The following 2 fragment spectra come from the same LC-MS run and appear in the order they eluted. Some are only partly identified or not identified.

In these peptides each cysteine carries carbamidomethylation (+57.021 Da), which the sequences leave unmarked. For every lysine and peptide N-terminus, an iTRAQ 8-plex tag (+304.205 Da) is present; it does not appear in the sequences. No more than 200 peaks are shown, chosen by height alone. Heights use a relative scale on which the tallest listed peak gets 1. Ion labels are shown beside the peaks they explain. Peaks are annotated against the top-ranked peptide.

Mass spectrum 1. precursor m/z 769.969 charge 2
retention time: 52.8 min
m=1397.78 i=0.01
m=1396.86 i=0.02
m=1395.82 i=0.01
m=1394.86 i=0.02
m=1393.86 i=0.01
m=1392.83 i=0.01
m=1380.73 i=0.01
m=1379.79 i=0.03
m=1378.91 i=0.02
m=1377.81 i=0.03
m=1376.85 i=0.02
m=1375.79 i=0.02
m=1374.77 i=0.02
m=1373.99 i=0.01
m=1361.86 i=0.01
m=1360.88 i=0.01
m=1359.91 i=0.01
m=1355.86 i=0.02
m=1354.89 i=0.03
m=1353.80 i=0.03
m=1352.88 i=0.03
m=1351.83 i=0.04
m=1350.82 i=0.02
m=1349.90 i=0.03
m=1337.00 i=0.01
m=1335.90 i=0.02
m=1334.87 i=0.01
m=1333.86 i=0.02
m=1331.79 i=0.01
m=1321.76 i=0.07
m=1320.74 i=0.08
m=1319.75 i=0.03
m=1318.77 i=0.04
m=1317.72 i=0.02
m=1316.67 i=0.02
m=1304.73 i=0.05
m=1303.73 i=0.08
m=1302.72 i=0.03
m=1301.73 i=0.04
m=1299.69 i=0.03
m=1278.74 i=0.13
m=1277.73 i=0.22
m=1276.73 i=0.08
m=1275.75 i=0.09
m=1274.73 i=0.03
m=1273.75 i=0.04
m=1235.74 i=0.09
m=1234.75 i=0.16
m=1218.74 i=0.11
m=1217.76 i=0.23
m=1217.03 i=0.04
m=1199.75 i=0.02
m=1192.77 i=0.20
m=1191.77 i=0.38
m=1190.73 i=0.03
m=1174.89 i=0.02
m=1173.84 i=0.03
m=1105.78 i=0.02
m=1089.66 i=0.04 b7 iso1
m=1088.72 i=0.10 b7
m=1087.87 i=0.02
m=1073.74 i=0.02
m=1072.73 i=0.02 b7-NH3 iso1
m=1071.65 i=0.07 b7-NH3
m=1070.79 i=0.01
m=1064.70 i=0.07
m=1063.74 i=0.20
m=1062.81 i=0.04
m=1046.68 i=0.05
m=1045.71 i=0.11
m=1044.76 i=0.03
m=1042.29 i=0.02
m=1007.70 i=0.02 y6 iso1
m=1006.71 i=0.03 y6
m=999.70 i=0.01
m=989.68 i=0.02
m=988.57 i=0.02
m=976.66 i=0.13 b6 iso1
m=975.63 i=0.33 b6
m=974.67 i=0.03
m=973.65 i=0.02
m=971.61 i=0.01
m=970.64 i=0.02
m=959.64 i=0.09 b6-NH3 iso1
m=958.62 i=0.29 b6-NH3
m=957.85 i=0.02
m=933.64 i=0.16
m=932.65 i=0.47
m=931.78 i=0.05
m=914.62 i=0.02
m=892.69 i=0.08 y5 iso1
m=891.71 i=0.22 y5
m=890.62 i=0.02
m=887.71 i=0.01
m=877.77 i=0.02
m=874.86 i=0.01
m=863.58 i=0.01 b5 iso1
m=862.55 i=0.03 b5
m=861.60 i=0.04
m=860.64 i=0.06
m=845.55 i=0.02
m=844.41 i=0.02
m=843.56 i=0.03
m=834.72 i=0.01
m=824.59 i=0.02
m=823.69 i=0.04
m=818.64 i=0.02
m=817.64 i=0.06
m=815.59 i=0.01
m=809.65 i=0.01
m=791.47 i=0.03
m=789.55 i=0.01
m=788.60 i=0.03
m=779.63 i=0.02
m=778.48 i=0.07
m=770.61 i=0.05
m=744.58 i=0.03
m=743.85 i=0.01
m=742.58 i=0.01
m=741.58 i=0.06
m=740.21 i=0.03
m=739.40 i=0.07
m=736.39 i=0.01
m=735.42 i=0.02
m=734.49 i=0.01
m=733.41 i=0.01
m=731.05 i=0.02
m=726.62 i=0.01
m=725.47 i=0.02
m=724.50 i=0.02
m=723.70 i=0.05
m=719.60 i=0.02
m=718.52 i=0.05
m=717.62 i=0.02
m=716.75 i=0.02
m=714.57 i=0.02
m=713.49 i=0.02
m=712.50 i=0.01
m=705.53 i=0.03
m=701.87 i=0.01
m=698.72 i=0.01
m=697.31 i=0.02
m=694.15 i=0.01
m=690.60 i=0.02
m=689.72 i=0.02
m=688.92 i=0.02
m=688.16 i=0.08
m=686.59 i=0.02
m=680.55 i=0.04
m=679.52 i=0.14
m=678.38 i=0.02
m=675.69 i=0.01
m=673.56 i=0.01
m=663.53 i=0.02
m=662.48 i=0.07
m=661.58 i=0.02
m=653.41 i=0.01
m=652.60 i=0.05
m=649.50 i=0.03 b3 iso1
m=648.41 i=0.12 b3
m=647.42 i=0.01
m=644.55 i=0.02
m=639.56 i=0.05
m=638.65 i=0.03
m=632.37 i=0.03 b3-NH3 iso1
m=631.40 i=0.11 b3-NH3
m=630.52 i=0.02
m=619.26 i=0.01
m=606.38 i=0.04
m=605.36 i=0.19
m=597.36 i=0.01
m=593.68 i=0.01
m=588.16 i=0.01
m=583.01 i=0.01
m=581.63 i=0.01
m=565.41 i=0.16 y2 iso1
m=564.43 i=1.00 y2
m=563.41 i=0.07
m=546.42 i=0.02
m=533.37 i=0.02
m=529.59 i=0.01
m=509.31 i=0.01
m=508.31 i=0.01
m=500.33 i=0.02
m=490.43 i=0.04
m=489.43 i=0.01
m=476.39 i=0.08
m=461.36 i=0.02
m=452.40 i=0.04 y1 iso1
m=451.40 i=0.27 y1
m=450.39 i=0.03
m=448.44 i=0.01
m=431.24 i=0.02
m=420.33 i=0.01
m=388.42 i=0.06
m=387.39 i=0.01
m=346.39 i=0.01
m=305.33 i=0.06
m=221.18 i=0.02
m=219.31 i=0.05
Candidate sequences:
- NNDLTLLK 35%
- NNDITLLK 35%
Observed mass: 1537.923 Da

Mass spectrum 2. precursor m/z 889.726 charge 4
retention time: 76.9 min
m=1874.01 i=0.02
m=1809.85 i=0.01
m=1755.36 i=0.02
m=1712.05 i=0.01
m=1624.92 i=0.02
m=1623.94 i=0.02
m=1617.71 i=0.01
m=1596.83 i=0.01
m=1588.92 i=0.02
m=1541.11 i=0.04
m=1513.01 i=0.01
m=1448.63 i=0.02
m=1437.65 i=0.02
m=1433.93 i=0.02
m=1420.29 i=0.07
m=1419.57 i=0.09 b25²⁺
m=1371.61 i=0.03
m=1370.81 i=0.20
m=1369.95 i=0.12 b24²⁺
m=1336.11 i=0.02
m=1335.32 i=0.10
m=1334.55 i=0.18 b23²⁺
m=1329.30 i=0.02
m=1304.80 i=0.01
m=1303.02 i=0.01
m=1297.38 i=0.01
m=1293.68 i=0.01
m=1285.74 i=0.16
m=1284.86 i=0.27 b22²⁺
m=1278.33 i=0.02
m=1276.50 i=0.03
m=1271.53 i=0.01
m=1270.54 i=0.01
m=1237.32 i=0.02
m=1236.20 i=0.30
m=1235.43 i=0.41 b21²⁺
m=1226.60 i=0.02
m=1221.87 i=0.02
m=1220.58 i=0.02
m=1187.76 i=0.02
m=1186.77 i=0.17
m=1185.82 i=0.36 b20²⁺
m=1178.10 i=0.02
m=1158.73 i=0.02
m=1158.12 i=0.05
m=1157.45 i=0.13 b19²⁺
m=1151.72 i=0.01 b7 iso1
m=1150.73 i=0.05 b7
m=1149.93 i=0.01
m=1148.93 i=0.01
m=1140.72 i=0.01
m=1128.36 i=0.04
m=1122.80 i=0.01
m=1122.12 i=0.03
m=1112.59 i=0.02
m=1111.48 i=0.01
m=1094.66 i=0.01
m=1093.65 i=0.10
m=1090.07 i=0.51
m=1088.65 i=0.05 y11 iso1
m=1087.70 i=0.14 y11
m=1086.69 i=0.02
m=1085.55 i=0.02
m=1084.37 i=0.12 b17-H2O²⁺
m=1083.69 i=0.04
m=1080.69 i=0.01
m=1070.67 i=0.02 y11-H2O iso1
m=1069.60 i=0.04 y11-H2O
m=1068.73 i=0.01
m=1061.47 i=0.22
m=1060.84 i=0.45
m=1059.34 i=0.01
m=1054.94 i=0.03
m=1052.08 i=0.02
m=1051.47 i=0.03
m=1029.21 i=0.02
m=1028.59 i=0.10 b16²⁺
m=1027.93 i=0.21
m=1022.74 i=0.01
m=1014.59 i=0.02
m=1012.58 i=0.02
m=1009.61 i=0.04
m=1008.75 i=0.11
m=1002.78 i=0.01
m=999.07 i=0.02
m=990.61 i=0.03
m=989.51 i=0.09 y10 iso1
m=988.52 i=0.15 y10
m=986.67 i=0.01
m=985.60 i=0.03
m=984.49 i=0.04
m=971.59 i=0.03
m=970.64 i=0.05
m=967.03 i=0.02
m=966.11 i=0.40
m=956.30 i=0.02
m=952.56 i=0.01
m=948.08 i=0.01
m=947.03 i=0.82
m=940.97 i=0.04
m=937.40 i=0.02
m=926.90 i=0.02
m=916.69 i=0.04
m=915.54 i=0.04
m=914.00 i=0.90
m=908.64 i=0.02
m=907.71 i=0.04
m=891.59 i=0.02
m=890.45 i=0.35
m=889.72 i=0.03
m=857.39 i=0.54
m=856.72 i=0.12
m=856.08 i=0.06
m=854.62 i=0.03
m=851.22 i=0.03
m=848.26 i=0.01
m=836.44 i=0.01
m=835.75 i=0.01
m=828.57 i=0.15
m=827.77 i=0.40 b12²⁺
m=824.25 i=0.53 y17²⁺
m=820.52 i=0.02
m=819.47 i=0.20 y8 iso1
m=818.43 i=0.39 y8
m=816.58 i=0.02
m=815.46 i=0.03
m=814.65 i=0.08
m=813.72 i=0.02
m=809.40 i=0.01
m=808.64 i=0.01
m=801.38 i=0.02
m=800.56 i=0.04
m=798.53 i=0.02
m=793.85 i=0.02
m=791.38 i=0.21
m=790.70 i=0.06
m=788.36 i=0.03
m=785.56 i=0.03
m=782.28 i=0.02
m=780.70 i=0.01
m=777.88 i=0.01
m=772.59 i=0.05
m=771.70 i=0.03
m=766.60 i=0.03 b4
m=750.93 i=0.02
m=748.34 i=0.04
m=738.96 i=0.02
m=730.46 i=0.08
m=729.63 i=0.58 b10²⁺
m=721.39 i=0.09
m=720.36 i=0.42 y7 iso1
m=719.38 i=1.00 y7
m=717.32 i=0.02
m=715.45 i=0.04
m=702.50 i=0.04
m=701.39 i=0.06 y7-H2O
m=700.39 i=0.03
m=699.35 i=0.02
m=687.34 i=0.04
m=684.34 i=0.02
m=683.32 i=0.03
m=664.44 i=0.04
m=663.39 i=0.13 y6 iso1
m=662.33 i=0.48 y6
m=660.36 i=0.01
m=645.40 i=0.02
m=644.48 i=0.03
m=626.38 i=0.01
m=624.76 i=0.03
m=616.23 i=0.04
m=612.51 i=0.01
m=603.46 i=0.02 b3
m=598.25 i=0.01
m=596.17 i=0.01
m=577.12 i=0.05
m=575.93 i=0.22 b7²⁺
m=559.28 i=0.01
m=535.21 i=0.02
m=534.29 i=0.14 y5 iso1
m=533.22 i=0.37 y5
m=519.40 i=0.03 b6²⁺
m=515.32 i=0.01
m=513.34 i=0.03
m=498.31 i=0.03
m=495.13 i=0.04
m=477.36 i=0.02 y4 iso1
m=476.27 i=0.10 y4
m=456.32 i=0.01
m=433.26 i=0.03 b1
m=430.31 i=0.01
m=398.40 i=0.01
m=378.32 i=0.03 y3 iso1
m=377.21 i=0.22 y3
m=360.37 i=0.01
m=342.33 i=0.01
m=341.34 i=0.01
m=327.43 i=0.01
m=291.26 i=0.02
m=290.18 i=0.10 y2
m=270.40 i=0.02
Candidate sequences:
- QGLYDRLPPLPVTPGM[+15.9949]EGAGVVVAVGEGVSDR 99%
Observed mass: 3554.875 Da

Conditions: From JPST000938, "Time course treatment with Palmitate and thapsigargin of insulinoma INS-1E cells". Species of origin: Rattus rattus. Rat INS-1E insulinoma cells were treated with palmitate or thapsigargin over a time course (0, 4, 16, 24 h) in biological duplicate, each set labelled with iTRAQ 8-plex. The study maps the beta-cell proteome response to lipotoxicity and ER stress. Experimental condition: material: INS-1E insulinoma cells; strain: INS-1E. Digested with trypsin. Spectra were recorded on LTQ Orbitrap Velos using CID fragmentation. MS2 resolution: low (0.5 m/z tolerance).